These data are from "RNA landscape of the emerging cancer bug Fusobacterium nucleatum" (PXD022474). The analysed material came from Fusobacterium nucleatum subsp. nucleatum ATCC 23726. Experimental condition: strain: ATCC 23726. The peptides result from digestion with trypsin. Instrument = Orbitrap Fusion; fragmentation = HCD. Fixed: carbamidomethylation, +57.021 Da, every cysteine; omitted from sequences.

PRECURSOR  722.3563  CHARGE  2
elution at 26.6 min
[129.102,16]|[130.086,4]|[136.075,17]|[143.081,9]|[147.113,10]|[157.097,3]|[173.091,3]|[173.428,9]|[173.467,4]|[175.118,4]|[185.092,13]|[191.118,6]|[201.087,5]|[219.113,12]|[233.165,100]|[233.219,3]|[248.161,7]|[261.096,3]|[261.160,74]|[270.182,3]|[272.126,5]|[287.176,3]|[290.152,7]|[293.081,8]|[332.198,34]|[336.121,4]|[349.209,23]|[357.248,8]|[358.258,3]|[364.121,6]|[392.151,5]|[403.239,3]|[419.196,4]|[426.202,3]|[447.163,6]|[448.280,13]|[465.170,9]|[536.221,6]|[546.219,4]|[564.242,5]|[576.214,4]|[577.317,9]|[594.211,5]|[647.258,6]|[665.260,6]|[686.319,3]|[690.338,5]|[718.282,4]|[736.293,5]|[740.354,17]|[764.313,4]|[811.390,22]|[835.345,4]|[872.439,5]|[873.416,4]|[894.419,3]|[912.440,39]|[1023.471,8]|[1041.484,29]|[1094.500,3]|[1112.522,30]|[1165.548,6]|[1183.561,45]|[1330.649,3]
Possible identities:
  LFAAETAM[Dioxidation]EVTTK (prob. 90%)
Formula: C62H102N14O23S; Calculated mass: 1442.6963 Da; Precursor mass error: +1.2 ppm; Intensity explained: 78%; Species: Fusobacterium nucleatum
Marked peaks:
129.102,y1-18
130.086,y1-17
143.081,AA internal
147.113,y1
173.091,TA internal
191.118,FA-28 internal
201.087,AE internal
219.113,FA internal
233.165,a2
248.161,y2
261.160,b2
272.126,AAE internal
290.152,FAA internal
293.081,M[Dioxidation]E internal
332.198,b3
349.209,y3
364.121,AM[Dioxidation]E internal
392.151,M[Dioxidation]EV internal
403.239,b4
419.196,FAAE internal
448.280,y4
465.170,ETAM[Dioxidation] internal
577.317,y5
740.354,y6
811.390,y7
894.419,y8-18
912.440,y8
1023.471,y9-18
1041.484,y9
1094.500,y10-18
1112.522,y10
1165.548,y11-18
1183.561,y11